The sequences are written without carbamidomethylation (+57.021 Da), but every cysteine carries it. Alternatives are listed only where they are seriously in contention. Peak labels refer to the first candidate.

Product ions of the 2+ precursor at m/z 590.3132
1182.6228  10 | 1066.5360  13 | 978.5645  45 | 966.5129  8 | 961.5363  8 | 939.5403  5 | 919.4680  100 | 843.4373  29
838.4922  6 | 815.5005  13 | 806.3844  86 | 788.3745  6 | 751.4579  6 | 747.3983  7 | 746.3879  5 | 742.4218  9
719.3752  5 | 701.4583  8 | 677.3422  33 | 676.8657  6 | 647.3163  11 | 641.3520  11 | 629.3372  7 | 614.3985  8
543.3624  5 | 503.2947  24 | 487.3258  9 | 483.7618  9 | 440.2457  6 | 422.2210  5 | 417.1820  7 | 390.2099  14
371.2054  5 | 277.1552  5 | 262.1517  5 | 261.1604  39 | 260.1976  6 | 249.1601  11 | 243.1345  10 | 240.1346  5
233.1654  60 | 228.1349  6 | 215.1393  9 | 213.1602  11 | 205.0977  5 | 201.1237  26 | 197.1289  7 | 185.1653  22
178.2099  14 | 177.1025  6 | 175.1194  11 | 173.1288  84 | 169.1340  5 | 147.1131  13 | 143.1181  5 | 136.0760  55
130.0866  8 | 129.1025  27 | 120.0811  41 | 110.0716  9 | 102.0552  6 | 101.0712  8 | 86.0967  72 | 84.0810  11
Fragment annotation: none
Peptide candidates: not identified
Precursor neutral mass: 1178.612 Da

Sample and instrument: This one is from Borreliella burgdorferi. Recorded for this sample: run type: fraction series; strain: B31-5A4; extract: total proteome, high pH reversed-phase fractionation; fraction: fraction 12.